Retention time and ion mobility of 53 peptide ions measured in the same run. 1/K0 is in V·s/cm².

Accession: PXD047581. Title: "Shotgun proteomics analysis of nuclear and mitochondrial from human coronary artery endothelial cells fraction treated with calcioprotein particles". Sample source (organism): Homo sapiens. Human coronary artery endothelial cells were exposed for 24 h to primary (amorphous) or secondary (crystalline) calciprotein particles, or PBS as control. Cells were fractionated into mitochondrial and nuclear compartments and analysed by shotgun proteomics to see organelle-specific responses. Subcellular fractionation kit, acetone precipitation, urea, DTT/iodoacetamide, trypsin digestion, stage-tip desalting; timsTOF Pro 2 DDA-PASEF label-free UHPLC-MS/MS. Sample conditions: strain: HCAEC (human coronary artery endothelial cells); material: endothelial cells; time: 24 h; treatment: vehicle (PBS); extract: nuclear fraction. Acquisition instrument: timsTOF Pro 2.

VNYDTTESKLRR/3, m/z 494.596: 9.3 min, 1/K0 0.774
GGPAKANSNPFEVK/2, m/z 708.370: 13.1 min, 1/K0 1.014
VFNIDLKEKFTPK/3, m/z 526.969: 28.4 min, 1/K0 0.848
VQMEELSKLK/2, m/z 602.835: 18.7 min, 1/K0 0.967
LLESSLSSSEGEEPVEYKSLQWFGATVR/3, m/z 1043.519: 45.1 min, 1/K0 1.075
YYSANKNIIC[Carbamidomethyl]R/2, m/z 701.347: 12.6 min, 1/K0 0.978
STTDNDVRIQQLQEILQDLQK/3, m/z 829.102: 48.3 min, 1/K0 0.925
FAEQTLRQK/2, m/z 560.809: 9.1 min, 1/K0 0.919
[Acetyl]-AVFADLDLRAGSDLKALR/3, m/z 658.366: 46.8 min, 1/K0 0.920
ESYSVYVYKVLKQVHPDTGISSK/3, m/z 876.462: 37.7 min, 1/K0 1.038
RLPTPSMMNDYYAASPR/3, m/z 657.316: 29.1 min, 1/K0 0.900
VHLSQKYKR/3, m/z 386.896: 7.1 min, 1/K0 0.712
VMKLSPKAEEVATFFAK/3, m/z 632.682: 32.7 min, 1/K0 0.913
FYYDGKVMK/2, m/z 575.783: 16.1 min, 1/K0 0.910
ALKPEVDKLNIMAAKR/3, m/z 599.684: 21.2 min, 1/K0 0.884
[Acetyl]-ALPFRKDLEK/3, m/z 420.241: 24.3 min, 1/K0 0.710
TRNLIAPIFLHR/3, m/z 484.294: 29.1 min, 1/K0 0.804
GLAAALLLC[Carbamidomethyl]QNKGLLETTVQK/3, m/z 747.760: 42.8 min, 1/K0 1.011
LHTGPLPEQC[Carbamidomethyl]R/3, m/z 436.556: 11.2 min, 1/K0 0.714
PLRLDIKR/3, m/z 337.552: 12.6 min, 1/K0 0.698
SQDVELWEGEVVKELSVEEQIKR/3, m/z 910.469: 44.5 min, 1/K0 1.117
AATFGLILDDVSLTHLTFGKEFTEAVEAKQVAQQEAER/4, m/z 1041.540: 50.7 min, 1/K0 1.209
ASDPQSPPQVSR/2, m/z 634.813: 10.0 min, 1/K0 0.905
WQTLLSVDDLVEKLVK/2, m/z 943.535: 51.6 min, 1/K0 1.221
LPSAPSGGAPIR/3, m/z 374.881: 13.6 min, 1/K0 0.723
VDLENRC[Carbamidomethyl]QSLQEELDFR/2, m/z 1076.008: 33.1 min, 1/K0 1.174
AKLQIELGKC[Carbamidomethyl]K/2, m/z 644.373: 13.0 min, 1/K0 0.965
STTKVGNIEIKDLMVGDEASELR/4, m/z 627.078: 36.3 min, 1/K0 0.888
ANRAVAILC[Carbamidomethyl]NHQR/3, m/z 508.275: 10.4 min, 1/K0 0.823
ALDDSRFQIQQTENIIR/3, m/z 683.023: 32.7 min, 1/K0 0.861
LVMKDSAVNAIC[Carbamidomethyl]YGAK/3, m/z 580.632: 23.8 min, 1/K0 0.860
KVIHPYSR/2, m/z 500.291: 7.3 min, 1/K0 0.858
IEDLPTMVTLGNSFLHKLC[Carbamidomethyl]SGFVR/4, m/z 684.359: 51.7 min, 1/K0 0.915
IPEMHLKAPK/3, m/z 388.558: 14.3 min, 1/K0 0.742
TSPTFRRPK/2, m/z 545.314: 7.7 min, 1/K0 0.883
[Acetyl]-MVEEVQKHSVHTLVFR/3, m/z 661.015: 31.9 min, 1/K0 0.926
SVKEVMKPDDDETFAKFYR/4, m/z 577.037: 24.8 min, 1/K0 0.912
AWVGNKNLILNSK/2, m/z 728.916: 22.7 min, 1/K0 1.041
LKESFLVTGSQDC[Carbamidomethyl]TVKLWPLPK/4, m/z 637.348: 42.0 min, 1/K0 0.946
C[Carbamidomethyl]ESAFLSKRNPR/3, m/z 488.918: 8.9 min, 1/K0 0.786
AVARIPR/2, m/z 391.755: 8.4 min, 1/K0 0.808
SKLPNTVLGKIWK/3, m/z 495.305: 27.4 min, 1/K0 0.814
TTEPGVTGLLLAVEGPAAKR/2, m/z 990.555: 42.7 min, 1/K0 1.288
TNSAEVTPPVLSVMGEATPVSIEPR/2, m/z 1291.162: 48.2 min, 1/K0 1.333
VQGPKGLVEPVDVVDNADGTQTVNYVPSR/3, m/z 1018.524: 36.9 min, 1/K0 1.095
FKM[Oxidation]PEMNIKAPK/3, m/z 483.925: 16.3 min, 1/K0 0.807
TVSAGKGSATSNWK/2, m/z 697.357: 8.6 min, 1/K0 1.001
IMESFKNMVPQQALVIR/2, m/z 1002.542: 41.1 min, 1/K0 1.212
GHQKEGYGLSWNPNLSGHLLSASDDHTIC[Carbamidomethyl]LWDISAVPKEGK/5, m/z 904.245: 43.6 min, 1/K0 1.107
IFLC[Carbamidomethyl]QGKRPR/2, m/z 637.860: 9.5 min, 1/K0 0.951
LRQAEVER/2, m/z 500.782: 7.6 min, 1/K0 0.852
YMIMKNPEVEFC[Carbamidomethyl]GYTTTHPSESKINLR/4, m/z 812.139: 32.2 min, 1/K0 1.006
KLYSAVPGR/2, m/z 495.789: 10.5 min, 1/K0 0.851